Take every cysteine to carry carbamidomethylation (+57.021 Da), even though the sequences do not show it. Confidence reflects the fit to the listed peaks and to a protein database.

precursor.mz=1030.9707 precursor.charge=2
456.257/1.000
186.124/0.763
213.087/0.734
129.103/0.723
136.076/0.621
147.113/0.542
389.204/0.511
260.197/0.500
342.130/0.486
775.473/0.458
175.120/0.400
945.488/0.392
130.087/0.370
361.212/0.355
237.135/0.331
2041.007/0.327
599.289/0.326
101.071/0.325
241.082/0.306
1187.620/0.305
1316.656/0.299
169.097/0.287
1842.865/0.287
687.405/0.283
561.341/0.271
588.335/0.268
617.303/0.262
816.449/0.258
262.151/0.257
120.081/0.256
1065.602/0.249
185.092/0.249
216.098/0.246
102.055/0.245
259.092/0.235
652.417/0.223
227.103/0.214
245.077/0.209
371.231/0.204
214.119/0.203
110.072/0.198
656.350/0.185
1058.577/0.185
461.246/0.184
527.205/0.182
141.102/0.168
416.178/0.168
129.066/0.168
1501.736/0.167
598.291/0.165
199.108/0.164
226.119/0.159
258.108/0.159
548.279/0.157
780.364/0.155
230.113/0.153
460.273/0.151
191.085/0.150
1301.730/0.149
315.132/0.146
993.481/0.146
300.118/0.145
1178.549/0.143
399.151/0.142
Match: MSPDEGQEELEEVQAELK - very strong
Chemical formula: C85H137N21O36S
Theoretical neutral mass: 2059.9256 Da
Precursor mass error: +0.6 ppm
Precursor neutral mass: 2059.927 Da
Fragment ions: y1-H2O = 129.10, y1 = 147.11, y2 = 260.20, int. PDE = 342.13, y8 = 945.49, y1-NH3 = 130.09, Imm-Q = 101.07, y10 = 1187.62, y11 = 1316.66, y16 = 1842.87, y6 = 687.41, y5 = 588.34, y7 = 816.45, Imm-E = 102.06, y3-H2O = 371.23, y9 = 1058.58, y13 = 1501.74, y4 = 460.27, a2 = 191.09, int. EGQ = 315.13, int. SPD = 300.12, int. PDEG = 399.15

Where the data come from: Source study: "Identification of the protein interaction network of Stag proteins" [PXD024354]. Sample species: Homo sapiens. Sample details: strain: HCT116 RAD21-mAID-mClover OsTIR1; material: chromatin-bound protein immunoprecipitate. The proteins underwent trypsin digestion. The instrument was Q Exactive. Processing: isotope clusters collapsed and converted to charge 1; other peaks left as measured.